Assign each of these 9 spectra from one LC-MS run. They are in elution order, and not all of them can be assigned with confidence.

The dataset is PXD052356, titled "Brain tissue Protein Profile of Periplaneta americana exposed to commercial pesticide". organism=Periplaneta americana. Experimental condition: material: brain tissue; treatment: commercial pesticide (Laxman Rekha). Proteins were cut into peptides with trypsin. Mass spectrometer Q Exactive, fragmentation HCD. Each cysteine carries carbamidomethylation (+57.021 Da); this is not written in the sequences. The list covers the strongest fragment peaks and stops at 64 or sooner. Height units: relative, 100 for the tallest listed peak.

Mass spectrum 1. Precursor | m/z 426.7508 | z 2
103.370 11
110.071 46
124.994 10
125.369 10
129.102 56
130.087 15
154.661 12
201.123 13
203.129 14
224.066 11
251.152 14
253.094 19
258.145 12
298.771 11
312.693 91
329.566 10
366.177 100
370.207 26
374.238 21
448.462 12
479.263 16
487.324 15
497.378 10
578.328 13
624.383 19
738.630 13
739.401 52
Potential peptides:
  IDHIVQK [85%]
Mods: none | Precursor error: +0.6 ppm
Peak annotations: 110.071: imm. H | 129.102: y1-H2O | 130.087: y1-NH3 | 201.123: a2 | 253.094: internal DH | 258.145: y2-NH3 | 312.693: y5^2 | 366.177: b3 | 370.207: y6^2 | 374.238: y3 | 479.263: b4 | 487.324: y4 | 578.328: b5 | 624.383: y5 | 739.401: y6

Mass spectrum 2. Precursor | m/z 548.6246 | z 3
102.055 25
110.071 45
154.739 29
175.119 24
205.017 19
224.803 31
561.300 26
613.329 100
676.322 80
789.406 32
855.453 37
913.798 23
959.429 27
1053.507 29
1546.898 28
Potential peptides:
  VRDLELELDEEKR [90%]
Mods: none | Precursor error: -0.4 ppm
Peak annotations: 102.055: imm. E | 175.119: y1 | 561.300: y4 | 613.329: b5 | 676.322: y5 | 789.406: y6 | 855.453: b7

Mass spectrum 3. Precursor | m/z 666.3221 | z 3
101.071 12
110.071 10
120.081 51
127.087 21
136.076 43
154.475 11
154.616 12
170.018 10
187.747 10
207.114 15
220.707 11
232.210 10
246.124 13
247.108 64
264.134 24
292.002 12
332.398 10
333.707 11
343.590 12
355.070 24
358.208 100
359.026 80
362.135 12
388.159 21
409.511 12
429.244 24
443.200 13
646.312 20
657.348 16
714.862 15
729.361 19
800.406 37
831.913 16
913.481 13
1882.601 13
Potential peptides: none found

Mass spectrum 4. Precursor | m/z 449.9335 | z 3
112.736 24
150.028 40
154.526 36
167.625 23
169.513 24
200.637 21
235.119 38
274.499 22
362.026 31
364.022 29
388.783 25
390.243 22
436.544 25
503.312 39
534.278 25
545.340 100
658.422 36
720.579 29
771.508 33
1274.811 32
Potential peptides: not identified

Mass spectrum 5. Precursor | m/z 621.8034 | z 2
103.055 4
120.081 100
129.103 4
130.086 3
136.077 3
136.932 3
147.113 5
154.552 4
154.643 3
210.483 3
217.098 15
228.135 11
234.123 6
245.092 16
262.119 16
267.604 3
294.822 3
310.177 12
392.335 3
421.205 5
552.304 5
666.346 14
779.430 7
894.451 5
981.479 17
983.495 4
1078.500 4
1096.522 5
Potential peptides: unassigned

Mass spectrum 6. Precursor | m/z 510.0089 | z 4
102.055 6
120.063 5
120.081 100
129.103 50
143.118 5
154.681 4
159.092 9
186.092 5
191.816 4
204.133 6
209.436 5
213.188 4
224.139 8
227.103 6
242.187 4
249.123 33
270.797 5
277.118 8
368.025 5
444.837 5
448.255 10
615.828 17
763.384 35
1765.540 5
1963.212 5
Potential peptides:
  FESEKWPELKPSMPFGK [90%]
Mods: none | Precursor error: -0.6 ppm | Protein's organism: Periplaneta americana
Peak annotations: 102.055: imm. E | 120.081: imm. F | 129.103: y1-H2O | 159.092: imm. W | 204.133: y2 | 227.103: internal PE | 242.187: internal LK | 249.123: a2 | 277.118: b2 | 448.255: y4 | 615.828: y11^2 | 763.384: y7

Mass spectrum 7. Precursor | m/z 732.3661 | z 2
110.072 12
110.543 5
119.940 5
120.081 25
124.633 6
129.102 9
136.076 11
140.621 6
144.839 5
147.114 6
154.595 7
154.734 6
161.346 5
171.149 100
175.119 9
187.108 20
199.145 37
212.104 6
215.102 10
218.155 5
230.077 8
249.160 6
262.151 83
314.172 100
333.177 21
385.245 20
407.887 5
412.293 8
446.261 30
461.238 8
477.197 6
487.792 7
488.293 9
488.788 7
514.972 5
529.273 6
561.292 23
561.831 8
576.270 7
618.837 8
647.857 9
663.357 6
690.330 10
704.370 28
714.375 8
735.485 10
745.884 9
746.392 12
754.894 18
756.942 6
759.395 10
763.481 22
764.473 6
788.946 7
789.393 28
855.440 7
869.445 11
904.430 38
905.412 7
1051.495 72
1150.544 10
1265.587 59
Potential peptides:
  VVDVFDVEDIGEK [99%]
Mods: none | Precursor error: -1.0 ppm | Protein's organism: Periplaneta americana
Peak annotations: 120.081: imm. F | 129.102: y1-H2O | 147.114: y1 | 171.149: a2 | 187.108: internal VD-CO | 199.145: b2 | 215.102: internal VD | 314.172: b3 | 333.177: y3 | 446.261: y4 | 461.238: internal VDVF | 477.197: internal DVFD | 561.292: y5 | 690.330: y6 | 789.393: y7 | 904.430: y8 | 1051.495: y9 | 1150.544: y10 | 1265.587: y11

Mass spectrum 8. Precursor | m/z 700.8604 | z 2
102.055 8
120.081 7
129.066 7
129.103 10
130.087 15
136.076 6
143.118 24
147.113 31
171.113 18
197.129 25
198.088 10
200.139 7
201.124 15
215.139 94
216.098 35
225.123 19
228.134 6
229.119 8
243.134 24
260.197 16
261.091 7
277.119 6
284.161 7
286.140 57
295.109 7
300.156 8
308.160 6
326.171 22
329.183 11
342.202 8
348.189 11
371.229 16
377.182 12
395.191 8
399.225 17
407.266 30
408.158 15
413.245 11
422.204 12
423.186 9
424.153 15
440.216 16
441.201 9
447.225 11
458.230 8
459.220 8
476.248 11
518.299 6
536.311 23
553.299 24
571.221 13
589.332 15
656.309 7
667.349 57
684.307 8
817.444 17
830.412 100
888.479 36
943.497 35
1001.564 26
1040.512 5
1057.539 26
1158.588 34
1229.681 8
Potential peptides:
  ELTNLYMEFIK [99%]
Mods: none | Precursor error: +0.4 ppm
Peak annotations: 102.055: a1 | 120.081: imm. F | 129.103: y1-H2O | 130.087: y1-NH3 | 136.076: imm. Y | 147.113: y1 | 198.088: internal TN-H2O | 200.139: internal NL-CO | 215.139: a2 | 216.098: internal TN | 225.123: b2-H2O | 228.134: internal NL | 243.134: b2 | 260.197: y2 | 261.091: internal ME | 277.119: internal EF | 295.109: internal YM | 326.171: b3-H2O | 329.183: internal LTN | 407.266: y3 | 408.158: internal MEF | 424.153: internal YME | 440.216: b4-H2O | 441.201: b4-NH3 | 458.230: b4 | 518.299: y4-H2O | 536.311: y4 | 553.299: b5-H2O | 571.221: internal YMEF | 667.349: y5 | 830.412: y6 | 943.497: y7 | 1040.512: y8-NH3 | 1057.539: y8 | 1158.588: y9

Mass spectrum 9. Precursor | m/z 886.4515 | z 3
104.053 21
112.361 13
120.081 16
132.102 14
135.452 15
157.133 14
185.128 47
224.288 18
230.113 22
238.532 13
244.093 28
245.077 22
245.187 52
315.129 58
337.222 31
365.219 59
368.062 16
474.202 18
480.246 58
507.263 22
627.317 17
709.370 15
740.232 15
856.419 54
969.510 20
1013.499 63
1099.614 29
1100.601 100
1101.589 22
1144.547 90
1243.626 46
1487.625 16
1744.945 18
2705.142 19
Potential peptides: unassigned